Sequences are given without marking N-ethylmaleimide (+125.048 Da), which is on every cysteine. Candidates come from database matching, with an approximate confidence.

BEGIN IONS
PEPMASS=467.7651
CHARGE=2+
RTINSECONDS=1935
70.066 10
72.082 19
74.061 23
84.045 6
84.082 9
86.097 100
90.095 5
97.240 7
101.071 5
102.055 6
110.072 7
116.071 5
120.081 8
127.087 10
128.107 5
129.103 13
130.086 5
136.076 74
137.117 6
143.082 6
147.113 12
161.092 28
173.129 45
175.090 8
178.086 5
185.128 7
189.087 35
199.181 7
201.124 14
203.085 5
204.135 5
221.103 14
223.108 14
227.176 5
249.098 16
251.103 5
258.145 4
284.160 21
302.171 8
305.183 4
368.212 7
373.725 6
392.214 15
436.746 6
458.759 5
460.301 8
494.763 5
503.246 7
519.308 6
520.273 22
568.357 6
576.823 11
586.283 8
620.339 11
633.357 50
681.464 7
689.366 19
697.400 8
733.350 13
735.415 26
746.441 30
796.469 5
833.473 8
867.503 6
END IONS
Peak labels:
ion	m/z
Imm-L/I	86.097
y6	633.357
SI-CO internal	173.129
b2	189.087
y7	746.441
a2	161.092
a1	74.061
y5	520.273
b3-H2O	284.160
y4	392.214
SI internal	201.124
y1-H2O	129.103
y1	147.113
Imm-K-NH3	84.082
b3	302.171
y8	833.473
IL-CO internal	199.181
y5-NH3	503.246
Imm-Q-NH3	84.045
y7 2+	373.725
y2	204.135
p-H2O 2+	458.759
IL internal	227.176
y1-NH3	130.086
Imm-Q	101.071
y3	305.183
Putative peptide: TSILQSTGK - 99%
Mods: none | Molecular formula: C39H71N11O15 | Error: +2.7 ppm | Backbone bonds with an ion: 8 of 8 | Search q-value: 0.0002 | From protein: Hyrax (hyx, Q9VHI1) | Organism: Drosophila melanogaster | Neutral mass: 933.516 Da | Order not fixed by the main ion series: none

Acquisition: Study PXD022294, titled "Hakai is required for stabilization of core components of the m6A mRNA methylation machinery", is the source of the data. The sample derives from Drosophila melanogaster. Conditions of this sample: strain: S2R+; material: cells; silac mix: Hakai knockdown (heavy) vs lacZ control knockdown (light), forward. Protein digestion was performed with trypsin. Mass spectrometer: Q Exactive Plus. Fragmentation method: HCD.